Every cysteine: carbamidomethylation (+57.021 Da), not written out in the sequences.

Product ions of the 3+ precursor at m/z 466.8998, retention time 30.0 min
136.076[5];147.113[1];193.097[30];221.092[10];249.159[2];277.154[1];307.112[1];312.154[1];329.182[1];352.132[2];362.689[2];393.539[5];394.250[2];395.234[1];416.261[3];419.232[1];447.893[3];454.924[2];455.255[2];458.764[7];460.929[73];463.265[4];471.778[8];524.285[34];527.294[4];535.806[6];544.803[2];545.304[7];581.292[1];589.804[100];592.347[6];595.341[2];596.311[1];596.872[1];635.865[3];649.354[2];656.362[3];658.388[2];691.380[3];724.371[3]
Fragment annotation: y1+ at 147.113 | y8++ at 458.764 | y9++ at 524.285 | y10++ at 589.804 | y10+++ at 393.539 | y11+++ at 447.893 | b2+ at 221.092 | b3+ at 352.132 | y10-NH3++ at 581.292 | a2+ at 193.097 | Imm-Y at 136.076
Candidate peptides:
#1 GYMMENRISGLK: good, 90%
Modifications: none
Molecular formula: C59H99N17O18S2
Precursor error: -1.4 ppm
Bond coverage: 5 of 11
Observed mass: 1397.678 Da
Order not shown by the fragments: E5-L11

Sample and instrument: Experimental condition: run type: standard. The fragments were produced by HCD. Material: synthetic peptides.